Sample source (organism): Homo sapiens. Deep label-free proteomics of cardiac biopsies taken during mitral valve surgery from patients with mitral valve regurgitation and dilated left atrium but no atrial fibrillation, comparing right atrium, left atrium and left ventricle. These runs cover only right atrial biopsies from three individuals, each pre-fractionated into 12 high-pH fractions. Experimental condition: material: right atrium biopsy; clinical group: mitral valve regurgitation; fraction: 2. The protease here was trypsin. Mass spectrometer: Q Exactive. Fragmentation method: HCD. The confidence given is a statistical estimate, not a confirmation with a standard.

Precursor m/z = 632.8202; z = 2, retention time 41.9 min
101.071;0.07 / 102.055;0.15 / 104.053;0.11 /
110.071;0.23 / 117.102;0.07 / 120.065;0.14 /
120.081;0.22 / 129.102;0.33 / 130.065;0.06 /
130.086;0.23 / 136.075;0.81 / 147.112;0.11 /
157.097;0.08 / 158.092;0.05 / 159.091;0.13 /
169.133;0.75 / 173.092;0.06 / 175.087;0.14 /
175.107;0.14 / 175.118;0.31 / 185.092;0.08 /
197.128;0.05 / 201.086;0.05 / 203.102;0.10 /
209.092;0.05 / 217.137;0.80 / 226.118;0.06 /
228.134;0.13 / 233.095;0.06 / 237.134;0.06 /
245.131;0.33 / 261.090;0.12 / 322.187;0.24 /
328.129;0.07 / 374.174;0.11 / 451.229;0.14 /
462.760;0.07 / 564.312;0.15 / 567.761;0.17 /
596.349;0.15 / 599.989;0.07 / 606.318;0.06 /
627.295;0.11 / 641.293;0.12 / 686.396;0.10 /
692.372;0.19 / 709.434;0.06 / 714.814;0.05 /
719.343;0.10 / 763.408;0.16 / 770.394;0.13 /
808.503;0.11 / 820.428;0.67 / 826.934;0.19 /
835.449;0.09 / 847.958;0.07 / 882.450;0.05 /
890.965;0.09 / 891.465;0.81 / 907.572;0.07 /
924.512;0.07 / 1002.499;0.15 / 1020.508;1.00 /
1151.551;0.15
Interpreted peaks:
- y(1), 175.118
- y(2), 322.187
- y(3), 451.229
- y(4), 564.312
- y(5), 692.372
- y(6), 763.408
- y(7), 820.428
- y(8), 891.465
- y(9), 1020.508
- y(10), 1151.551
- b(2), 245.131
- b(3), 374.174
- y(1)-NH3, 158.092
- y(9)-H2O, 1002.499
- y(10)-NH3++, 567.761
- a(2), 217.137
- EA-CO internal, 173.092
- EA internal, 201.086
- ME-CO internal, 233.095
- ME internal, 261.090
- immonium Q, 101.071
- immonium E, 102.055
- immonium M, 104.053
- immonium F, 120.081
Call: LMEAGAQIEFR
ID confidence: high, 99%
Next best: n/a
PTMs: none | Chemical formula: C55H89N15O17S | Matched intensity: 53% | Bond coverage: 10 of 10 | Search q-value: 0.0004 | Precursor neutral mass: 1263.626 Da | Order not fixed by the main ion series: none